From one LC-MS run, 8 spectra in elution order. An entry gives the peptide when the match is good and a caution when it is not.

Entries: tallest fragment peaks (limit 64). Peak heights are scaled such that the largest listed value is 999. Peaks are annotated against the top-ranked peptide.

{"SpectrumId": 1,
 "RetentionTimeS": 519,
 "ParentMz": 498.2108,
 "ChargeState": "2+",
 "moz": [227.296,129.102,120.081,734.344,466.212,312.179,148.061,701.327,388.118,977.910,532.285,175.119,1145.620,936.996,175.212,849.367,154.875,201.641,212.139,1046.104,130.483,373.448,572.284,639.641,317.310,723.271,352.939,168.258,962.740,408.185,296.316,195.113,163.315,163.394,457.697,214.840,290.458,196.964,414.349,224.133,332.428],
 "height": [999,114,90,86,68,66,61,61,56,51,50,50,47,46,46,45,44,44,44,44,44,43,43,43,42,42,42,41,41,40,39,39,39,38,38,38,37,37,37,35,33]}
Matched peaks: 148.061: y1, 572.284: b4, 701.327: b5, 466.212: prec-CH4SO^2+
Interpretation: KWQEEM[Oxidation]E, probability 0.65

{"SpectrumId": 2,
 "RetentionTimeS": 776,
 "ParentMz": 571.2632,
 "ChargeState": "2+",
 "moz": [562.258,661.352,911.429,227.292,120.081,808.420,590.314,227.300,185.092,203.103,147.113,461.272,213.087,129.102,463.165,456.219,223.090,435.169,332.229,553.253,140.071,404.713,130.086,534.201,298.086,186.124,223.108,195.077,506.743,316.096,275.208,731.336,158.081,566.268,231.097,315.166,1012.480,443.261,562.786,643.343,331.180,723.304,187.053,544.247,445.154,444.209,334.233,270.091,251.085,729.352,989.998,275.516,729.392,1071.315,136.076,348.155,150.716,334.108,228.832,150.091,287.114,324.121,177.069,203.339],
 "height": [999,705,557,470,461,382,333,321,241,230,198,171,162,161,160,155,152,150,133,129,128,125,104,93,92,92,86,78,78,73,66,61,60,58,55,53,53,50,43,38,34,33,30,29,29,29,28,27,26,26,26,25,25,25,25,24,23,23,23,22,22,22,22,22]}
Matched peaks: 147.113: y1, 275.208: y2, 332.229: y3, 461.272: y4, 590.314: y5, 661.352: y6, 331.180: y6^2+, 808.420: y7, 404.713: y7^2+, 911.429: y8, 456.219: y8^2+, 1012.480: y9, 506.743: y9^2+, 231.097: b2, 334.108: b3, 129.102: y1-H2O, 130.086: y1-NH3, 443.261: y4-H2O, 643.343: y6-H2O, 213.087: b2-H2O, 316.096: b3-H2O, 463.165: b4-H2O, 534.201: b5-H2O, 203.103: a2, 562.258: prec-H2O^2+, 186.124: int GK, 223.090: int CF-CO, 251.085: int CF, 315.166: int EGK, 348.155: int FAE, 444.209: int EEGK, 120.081: F immonium
Interpretation: ETCFAEEGKK, probability 0.99
Modified residues: none
Bonds covered: 9 of 9

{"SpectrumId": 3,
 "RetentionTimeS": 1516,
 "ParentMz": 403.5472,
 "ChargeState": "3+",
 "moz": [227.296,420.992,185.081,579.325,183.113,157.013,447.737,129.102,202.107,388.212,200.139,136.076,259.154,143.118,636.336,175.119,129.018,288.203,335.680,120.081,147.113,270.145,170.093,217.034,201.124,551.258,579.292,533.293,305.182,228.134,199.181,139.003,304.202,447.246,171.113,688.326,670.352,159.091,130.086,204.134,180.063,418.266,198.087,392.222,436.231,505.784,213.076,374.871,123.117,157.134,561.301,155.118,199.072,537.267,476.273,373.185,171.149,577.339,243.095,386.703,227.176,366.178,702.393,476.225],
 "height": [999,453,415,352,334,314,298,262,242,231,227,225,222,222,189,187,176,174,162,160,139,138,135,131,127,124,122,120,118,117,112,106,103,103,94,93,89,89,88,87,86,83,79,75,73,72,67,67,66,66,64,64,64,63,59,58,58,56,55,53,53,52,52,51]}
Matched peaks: 147.113: y1, 204.134: y2, 305.182: y3, 418.266: y4, 533.293: y5, 670.352: y6, 335.680: y6^2+, 392.222: y7^2+, 505.784: y9^2+, 199.072: b2, 129.102: y1-H2O, 130.086: y1-NH3, 201.124: y4-NH3^2+, 447.246: y8-H2O^2+, 447.737: y8-NH3^2+, 270.145: a3
Interpretation: D[Dehydrated]TVQIHDITGK, probability 0.45; or DT[Dehydrated]VQIHDITGK, probability 0.45

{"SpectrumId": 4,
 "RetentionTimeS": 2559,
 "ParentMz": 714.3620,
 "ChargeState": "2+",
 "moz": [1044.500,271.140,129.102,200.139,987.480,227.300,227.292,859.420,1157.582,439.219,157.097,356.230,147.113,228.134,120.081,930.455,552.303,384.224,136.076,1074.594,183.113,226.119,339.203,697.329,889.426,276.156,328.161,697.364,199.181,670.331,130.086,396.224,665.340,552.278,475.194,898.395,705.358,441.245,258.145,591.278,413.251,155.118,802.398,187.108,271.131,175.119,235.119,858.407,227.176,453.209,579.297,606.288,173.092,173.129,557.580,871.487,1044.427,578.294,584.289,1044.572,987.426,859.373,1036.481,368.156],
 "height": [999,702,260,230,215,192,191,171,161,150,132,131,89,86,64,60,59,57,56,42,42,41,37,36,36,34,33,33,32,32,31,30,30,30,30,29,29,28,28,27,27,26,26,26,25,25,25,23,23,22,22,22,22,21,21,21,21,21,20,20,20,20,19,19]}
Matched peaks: 147.113: y1, 276.156: y2, 439.219: y3, 552.303: y4, 802.398: y6, 859.420: y7, 930.455: y8, 987.480: y9, 1044.500: y10, 1157.582: y11, 579.297: y11^2+, 157.097: b2, 271.140: b3, 384.224: b4, 441.245: b5, 130.086: y1-NH3, 258.145: y2-H2O, 552.278: b7-NH3, 858.407: b10-H2O, 129.102: a2, 356.230: a4, 413.251: a5, 705.358: prec-H2O^2+, 200.139: int NI-CO, 228.134: int NI, 136.076: Y immonium
Interpretation: GVNIGGAGSYIYEK, probability 0.99
Modified residues: none
Bonds covered: 11 of 13

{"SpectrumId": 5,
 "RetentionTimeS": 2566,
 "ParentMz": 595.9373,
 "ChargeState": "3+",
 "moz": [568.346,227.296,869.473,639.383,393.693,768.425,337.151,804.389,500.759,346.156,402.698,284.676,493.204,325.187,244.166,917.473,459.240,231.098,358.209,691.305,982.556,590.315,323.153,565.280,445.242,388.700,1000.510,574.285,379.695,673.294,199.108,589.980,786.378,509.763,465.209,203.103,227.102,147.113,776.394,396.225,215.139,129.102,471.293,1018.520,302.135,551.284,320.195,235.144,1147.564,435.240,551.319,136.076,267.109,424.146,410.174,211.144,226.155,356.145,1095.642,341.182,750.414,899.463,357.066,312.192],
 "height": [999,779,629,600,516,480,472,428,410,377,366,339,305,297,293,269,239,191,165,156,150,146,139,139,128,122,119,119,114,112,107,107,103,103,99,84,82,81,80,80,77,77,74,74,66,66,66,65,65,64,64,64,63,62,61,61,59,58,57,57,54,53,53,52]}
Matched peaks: nothing assigned
Interpretation: none found

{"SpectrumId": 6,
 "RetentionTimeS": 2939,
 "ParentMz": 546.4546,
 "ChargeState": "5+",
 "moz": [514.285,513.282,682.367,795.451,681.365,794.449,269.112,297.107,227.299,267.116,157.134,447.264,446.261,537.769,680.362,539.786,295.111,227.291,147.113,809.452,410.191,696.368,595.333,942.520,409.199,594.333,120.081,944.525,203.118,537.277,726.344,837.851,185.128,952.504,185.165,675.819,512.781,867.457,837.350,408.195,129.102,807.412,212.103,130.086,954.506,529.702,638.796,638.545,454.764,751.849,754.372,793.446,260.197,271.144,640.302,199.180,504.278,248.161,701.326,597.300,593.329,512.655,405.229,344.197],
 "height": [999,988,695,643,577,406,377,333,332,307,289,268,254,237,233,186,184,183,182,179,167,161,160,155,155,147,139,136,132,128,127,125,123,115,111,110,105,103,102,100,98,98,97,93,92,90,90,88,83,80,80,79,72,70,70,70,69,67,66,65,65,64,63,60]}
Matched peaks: 147.113: y1, 260.197: y2, 640.302: y10^2+, 675.819: y11^2+, 726.344: y12^2+, 837.350: y13^2+, 809.452: b7, 405.229: b7^2+, 454.764: b8^2+, 129.102: y1-H2O, 130.086: y1-NH3, 185.165: a2, 120.081: F immonium, 837.851: y13^2+ isotope
Interpretation: LVRPEVDVM[Oxidation]C[Cysteinyl]TAFHDNEETFLK, probability 0.40

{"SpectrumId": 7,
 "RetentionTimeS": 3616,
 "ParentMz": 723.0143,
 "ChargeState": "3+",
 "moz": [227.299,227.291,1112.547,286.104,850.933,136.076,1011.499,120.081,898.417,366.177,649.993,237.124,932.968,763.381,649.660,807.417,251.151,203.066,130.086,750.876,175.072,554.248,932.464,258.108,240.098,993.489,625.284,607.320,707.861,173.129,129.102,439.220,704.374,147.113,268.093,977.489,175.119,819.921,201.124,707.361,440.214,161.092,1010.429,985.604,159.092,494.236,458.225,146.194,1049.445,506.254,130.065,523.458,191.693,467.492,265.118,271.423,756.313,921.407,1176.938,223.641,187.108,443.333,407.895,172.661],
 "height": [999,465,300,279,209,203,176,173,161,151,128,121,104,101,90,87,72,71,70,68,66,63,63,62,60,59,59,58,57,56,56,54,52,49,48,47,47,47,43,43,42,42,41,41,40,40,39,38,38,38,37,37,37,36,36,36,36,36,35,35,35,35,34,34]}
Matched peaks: 147.113: y1, 439.220: y3, 554.248: y4, 625.284: y5, 898.417: y7, 1011.499: y8, 506.254: y8^2+, 1112.547: y9, 707.361: y12^2+, 750.876: y13^2+, 807.417: y14^2+, 850.933: y15^2+, 932.464: y16^2+, 203.066: b2, 129.102: y1-H2O, 130.086: y1-NH3, 993.489: y8-H2O, 286.104: b3-H2O, 175.072: a2, 136.076: Y immonium, 707.861: y12^2+ isotope, 932.968: y16^2+ isotope
Interpretation: DSTYSLSSTLTLSK[Carboxymethyl]ADYEK, probability 0.75

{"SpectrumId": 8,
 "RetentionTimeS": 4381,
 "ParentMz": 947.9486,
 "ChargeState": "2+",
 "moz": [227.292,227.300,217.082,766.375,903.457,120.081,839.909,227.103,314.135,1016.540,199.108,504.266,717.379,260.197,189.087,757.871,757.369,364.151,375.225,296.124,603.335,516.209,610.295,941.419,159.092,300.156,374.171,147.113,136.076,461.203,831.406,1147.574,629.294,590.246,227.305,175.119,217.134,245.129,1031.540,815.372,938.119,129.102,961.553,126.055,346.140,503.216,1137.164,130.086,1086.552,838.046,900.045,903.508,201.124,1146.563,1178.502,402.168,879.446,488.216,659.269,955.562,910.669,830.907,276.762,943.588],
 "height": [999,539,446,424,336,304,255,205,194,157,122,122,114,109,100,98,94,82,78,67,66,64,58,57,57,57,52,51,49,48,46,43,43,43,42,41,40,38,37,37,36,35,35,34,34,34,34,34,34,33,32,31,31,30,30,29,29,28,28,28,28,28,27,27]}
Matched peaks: 147.113: y1, 260.197: y2, 375.225: y3, 504.266: y4, 603.335: y5, 717.379: y6, 903.457: y7, 1016.540: y8, 766.375: y12^2+, 839.909: y13^2+, 217.082: b2, 364.151: b3, 461.203: b4, 590.246: b5, 129.102: y1-H2O, 130.086: y1-NH3, 757.369: y12-H2O^2+, 830.907: y13-H2O^2+, 346.140: b3-H2O, 659.269: b6-H2O, 189.087: a2, 199.108: int PE-CO, 217.134: int FP-CO, 227.103: int PE, 245.129: int FP, 296.124: int PES-H2O, 314.135: int PES, 374.171: int EFP, 503.216: int EFPE, 516.209: int PESW[Oxidation], 629.294: int PESW[Oxidation]L, 815.372: int PESW[Oxidation]LW, 120.081: F immonium, 159.092: W immonium, 757.871: y12-H2O^2+ isotope, 831.406: y13-H2O^2+ isotope
Interpretation: SEFPESW[Oxidation]LWNVEDLK, probability 0.75

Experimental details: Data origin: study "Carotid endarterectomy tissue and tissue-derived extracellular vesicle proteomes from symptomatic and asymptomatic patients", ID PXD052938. In terms of species, the sample is from Homo sapiens. Proteolytic enzyme: trypsin. Fragment spectra were generated by HCD and measured on Orbitrap Exploris 480.